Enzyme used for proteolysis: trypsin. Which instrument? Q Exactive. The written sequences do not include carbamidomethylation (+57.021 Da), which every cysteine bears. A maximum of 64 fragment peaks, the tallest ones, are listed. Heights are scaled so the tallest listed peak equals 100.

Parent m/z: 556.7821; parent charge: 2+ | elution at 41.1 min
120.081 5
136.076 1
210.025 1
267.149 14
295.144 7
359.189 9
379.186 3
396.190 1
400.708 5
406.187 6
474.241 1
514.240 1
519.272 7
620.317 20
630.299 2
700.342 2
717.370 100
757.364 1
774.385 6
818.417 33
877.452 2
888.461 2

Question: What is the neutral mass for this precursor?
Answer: 1111.550 Da, obtained as 2 × (m/z − 1.00728).

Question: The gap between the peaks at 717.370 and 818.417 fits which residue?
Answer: The gap is 101.047, which matches threonine (T), residue mass 101.048.

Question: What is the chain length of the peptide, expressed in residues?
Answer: Residues: 9.

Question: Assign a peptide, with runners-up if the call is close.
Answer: {"FFTPTICAR": "99%"}

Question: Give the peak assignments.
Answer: 120.081 is Imm-F | 267.149 is a2 | 295.144 is b2 | 359.189 is y6 2+ | 396.190 is b3 | 400.708 is y7-H2O 2+ | 406.187 is y3 | 474.241 is y8-H2O 2+ | 519.272 is y4 | 620.317 is y5 | 700.342 is y6-NH3 | 717.370 is y6 | 818.417 is y7

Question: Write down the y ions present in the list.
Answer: y3, y4, y5, y6 and y7.